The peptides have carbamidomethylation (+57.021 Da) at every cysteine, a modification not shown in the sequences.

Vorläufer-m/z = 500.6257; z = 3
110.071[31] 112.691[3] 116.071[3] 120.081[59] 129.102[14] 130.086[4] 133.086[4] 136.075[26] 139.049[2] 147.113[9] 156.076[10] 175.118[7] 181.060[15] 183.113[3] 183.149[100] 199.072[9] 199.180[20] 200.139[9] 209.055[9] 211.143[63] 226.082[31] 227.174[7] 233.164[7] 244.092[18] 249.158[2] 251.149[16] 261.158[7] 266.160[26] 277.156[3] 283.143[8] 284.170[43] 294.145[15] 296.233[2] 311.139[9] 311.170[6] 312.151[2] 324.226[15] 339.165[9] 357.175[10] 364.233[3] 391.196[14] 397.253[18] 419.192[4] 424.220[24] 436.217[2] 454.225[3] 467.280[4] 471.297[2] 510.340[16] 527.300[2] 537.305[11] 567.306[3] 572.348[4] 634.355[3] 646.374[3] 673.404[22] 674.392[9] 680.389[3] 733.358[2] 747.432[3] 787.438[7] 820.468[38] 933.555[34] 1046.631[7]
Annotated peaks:
- 147.113: y1
- 284.170: y2
- 397.253: y3
- 510.340: y4
- 673.404: y5
- 820.468: y6
- 933.555: y7
- 467.280: y7^2
- 1046.631: y8
- 572.348: y9^2
- 244.092: b2
- 357.175: b3
- 454.225: b4
- 567.306: b5
- 680.389: b6
- 129.102: y1-H2O
- 130.086: y1-NH3
- 266.160: y2-H2O
- 226.082: b2-H2O
- 339.165: b3-H2O
- 436.217: b4-H2O
- 183.149: internal LP-CO
- 199.180: internal II-CO
- 211.143: internal LP
- 227.174: internal II
- 233.164: internal IF-CO
- 249.158: internal YL-CO
- 251.149: internal LH
- 261.158: internal IF
- 277.156: internal YL
- 283.143: internal FY-CO
- 311.139: internal FY
- 324.226: internal LPI
- 364.233: internal LLH
- 424.220: internal IFY
- 471.297: internal PIIF
- 537.305: internal IIFY
- 634.355: internal PIIFY
- 110.071: imm(H)
- 120.081: imm(F)
- 136.075: imm(Y)
Match: ENLPIIFYLLHK (99%)
Mods: none | Elemental formula: C74H114N16O17 | Precursor error: +0.3 ppm | Matched intensity: 83% | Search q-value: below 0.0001 | Protein's organism: Phaeodactylum tricornutum | Measured neutral mass: 1498.855 Da

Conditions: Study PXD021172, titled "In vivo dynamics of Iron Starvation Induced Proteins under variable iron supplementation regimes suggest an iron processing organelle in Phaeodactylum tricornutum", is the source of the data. Biological source: Phaeodactylum tricornutum. Conditions of this sample: material: cells. Enzymatic digestion was performed using trypsin. Mass spectrometer used: Q Exactive Plus.